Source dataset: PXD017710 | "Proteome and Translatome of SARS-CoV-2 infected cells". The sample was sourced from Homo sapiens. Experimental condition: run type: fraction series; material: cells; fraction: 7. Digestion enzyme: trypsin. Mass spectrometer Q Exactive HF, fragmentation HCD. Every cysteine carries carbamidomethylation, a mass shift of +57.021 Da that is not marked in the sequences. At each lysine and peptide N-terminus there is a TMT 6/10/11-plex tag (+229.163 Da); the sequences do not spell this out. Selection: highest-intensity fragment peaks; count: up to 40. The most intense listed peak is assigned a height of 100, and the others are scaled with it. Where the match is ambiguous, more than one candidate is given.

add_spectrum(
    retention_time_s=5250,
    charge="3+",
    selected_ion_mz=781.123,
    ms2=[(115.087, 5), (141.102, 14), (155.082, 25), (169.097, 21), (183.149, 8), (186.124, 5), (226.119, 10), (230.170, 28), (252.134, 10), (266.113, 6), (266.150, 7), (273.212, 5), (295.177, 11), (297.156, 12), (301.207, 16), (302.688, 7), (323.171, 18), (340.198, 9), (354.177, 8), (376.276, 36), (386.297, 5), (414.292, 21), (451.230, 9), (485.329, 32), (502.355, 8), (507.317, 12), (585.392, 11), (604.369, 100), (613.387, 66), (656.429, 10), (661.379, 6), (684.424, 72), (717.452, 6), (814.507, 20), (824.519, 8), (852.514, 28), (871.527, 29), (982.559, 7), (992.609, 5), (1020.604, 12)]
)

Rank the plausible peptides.
ALAQAPAPAPGPAQGPLPMK (confident, 99%)

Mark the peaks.
604.369 -> y3, 684.424 -> b5, 613.387 -> b4, 376.276 -> y1, 485.329 -> b3, 871.527 -> y6, 852.514 -> b7, 230.170 -> cleaved tag, 155.082 -> int. PG, 169.097 -> int. AP, 414.292 -> b2, 814.507 -> y5, 323.171 -> int. PAPG, 301.207 -> b1, 141.102 -> int. AP-CO, 1020.604 -> b9, 297.156 -> int. QAP, 507.317 -> y2, 585.392 -> a4, 252.134 -> int. PGP, 226.119 -> int. APG, 656.429 -> a5, 451.230 -> int. PGPAQ, 824.519 -> a7, 354.177 -> int. GPAQ, 302.688 -> y3++, 266.150 -> int. PAP, 982.559 -> y7-NH3, 717.452 -> y4, 661.379 -> y11++, 273.212 -> a1, 992.609 -> a9, 386.297 -> a2

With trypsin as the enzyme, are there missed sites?
Zero missed sites.

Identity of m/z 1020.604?
m/z 1020.604: b9, the first 9 residues (ALAQAPAPA), charge 1+.

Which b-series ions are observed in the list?
b1, b2, b3, b4, b5, b7 and b9.

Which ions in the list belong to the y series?
y1, y2, y3, y4, y5, y6 and y11.